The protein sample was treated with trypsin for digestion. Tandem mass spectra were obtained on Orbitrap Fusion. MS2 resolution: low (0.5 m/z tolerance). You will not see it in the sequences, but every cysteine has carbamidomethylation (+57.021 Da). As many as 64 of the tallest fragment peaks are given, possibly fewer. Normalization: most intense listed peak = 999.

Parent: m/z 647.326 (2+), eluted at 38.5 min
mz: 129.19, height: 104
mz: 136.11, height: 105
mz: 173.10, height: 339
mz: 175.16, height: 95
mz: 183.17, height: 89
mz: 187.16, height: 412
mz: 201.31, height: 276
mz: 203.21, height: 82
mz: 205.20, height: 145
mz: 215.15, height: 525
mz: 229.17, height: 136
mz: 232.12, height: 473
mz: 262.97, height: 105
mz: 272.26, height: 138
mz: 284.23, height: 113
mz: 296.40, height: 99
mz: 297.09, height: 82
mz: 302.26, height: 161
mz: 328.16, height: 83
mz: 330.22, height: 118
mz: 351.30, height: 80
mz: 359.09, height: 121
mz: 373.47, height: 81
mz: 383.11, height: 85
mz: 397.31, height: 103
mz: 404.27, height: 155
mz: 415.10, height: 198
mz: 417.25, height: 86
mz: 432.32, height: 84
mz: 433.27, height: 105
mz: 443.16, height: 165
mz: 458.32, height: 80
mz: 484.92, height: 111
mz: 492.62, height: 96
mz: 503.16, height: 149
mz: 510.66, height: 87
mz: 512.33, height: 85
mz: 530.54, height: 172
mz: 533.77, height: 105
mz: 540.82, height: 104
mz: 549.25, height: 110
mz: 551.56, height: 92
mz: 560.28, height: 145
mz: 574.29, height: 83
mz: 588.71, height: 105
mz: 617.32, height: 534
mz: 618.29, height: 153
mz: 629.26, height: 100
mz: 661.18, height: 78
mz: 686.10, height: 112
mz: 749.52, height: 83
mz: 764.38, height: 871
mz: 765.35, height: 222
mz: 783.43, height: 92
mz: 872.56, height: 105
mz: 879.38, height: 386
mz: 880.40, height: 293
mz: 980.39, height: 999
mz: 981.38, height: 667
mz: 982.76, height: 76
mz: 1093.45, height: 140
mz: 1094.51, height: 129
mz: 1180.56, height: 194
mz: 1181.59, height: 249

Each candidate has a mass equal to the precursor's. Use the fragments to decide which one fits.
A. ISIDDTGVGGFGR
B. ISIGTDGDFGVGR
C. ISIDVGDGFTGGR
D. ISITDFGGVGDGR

Which one? D, ISITDFGGVGDGR. Matches (b and y ions) = 8 for A, 6 for B, 7 for C and 15 for D.

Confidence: 0.99
Ions assigned:
  173.10 a2+
  175.16 y1+
  183.17 b2-H2O+
  215.15 y2-NH3+
  232.12 y2+
  397.31 b4-H2O+
  404.27 y4+
  503.16 y5+
  512.33 b5-H2O+
  560.28 y6+
  617.32 y7+
  618.29 y7+ isotope
  764.38 y8+
  765.35 y8+ isotope
  879.38 y9+
  980.39 y10+
  981.38 y10+ isotope
  1093.45 y11+
  1180.56 y12+